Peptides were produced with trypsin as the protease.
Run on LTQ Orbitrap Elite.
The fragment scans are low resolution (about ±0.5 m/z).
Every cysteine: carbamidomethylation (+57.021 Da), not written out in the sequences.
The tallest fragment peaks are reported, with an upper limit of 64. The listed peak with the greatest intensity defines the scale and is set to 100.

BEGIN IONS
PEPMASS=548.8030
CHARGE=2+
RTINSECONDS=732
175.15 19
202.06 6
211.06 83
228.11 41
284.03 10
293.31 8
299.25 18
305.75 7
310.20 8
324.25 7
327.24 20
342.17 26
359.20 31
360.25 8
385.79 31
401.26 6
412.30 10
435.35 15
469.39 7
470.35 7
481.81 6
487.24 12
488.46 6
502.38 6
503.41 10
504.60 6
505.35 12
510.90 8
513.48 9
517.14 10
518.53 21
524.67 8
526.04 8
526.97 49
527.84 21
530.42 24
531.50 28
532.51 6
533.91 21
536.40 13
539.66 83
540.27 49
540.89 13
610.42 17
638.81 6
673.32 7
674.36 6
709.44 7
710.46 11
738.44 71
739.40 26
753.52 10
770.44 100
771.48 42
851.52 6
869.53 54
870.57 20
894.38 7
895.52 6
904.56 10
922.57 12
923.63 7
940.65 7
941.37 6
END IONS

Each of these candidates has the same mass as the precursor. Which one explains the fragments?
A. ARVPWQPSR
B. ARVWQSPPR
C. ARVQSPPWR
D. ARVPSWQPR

Answer: A

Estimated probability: 0.99
What each peak is: 175.15 is y1, 211.06 is b2-NH3, 228.11 is b2, 299.25 is a3, 305.75 is b5++, 310.20 is b3-NH3, 327.24 is b3, 342.17 is y3-NH3, 359.20 is y3, 360.25 is y3 isotope, 385.79 is y6++, 435.35 is y7++, 469.39 is y4-H2O, 470.35 is y4-NH3, 487.24 is y4, 513.48 is y8++, 539.66 is precursor-H2O++, 610.42 is b5, 673.32 is y5, 710.46 is a6, 738.44 is b6, 739.40 is b6 isotope, 770.44 is y6, 771.48 is y6 isotope, 851.52 is y7-H2O, 869.53 is y7, 870.57 is y7 isotope, 904.56 is b8-H2O, 922.57 is b8, 923.63 is b8 isotope